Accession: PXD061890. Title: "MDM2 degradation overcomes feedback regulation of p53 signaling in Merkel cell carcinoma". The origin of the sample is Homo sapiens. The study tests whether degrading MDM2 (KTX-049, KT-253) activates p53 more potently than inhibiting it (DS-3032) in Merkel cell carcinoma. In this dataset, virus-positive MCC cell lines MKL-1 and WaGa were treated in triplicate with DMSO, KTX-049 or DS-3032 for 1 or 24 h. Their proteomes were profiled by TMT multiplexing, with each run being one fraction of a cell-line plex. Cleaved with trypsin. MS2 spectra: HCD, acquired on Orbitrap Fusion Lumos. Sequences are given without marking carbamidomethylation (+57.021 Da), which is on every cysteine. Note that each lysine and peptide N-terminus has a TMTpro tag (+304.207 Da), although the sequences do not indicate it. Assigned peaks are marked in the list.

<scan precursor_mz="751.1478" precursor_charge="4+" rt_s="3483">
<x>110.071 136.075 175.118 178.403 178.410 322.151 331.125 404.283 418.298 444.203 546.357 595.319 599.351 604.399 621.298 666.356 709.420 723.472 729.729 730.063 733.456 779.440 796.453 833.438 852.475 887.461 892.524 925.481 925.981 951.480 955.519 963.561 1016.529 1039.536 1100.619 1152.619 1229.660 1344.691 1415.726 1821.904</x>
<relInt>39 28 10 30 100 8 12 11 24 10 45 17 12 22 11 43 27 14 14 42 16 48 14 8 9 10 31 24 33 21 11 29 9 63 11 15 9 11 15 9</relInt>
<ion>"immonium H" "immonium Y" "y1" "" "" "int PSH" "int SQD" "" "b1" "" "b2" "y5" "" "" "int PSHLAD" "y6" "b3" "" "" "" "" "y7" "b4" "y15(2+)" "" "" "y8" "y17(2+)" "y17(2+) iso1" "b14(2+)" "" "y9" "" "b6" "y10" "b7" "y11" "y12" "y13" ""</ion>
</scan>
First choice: LQYSQDIPSHLADEHALIASYVAR, confident
Bond coverage: 17 of 23
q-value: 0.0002
Organism: Homo sapiens
Measured neutral mass: 3000.562 Da
Order not fixed by the main ion series: Q5-D6, P8-S9, H10-L11, S20-A23